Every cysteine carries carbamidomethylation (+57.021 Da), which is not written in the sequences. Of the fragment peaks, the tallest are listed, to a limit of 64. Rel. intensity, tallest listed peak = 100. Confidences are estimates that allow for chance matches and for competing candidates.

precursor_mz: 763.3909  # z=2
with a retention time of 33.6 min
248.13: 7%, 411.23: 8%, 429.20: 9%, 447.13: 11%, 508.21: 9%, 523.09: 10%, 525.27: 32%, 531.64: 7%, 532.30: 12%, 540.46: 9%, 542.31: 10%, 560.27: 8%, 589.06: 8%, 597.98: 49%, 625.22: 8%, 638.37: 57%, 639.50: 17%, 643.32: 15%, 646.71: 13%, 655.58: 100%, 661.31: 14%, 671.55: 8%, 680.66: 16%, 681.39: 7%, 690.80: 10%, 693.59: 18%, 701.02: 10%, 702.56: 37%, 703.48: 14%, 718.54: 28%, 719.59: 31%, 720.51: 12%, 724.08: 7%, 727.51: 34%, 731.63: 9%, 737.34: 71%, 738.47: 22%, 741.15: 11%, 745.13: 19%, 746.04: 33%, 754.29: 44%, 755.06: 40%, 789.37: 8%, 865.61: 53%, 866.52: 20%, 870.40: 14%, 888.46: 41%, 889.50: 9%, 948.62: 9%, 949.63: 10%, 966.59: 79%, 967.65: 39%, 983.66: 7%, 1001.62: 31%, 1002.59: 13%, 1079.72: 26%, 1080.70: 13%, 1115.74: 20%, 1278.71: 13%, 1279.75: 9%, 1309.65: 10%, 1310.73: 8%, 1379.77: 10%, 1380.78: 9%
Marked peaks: y2 at 248.13, y3 at 411.23, y4 at 525.27, y5 at 638.37, y6 at 737.34, y7 at 865.61, y8 at 966.59, y9 at 1079.72, y9++ at 540.46, y10++ at 597.98, y11 at 1309.65, y11++ at 655.58, b4 at 447.13, b5 at 560.27, b6 at 661.31, b7 at 789.37, b8 at 888.46, b9 at 1001.62, b11 at 1278.71, b12 at 1379.77, y4-NH3 at 508.21, y8-H2O at 948.62, y10-H2O++ at 589.06, b4-H2O at 429.20, b5-H2O at 542.31, b6-H2O at 643.32, b8-H2O at 870.40, b9-H2O at 983.66, b12-H2O++ at 681.39, a5 at 532.30, precursor-H2O++ at 754.29, y5 isotope at 639.50, y6 isotope at 738.47, y7 isotope at 866.52, b8 isotope at 889.50, y8 isotope at 967.65, b9 isotope at 1002.59, y9 isotope at 1080.70, b11 isotope at 1279.75, y11 isotope at 1310.73, b12 isotope at 1380.78
Call: SEDDLTKVLNYTK
Probability correct: 99%
PTMs: none; Formula: C66H108N16O25; Theoretical neutral mass: 1524.7672 Da; Precursor error: +0.1 ppm; Intensity explained: 70%; Backbone bonds with an ion: 11 of 12; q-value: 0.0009; Protein match: Lipoteichoic acid synthase (ltaS, Q99VQ4); Location: 218-230; Measured neutral mass: 1524.767 Da

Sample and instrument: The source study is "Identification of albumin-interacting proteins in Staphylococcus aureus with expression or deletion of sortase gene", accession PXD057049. The sample was prepared from Staphylococcus aureus. Enzyme: trypsin. Spectra were acquired by CID fragmentation; the instrument was LTQ Orbitrap Elite. Fragment masses are of low resolution, good to about 0.5 m/z.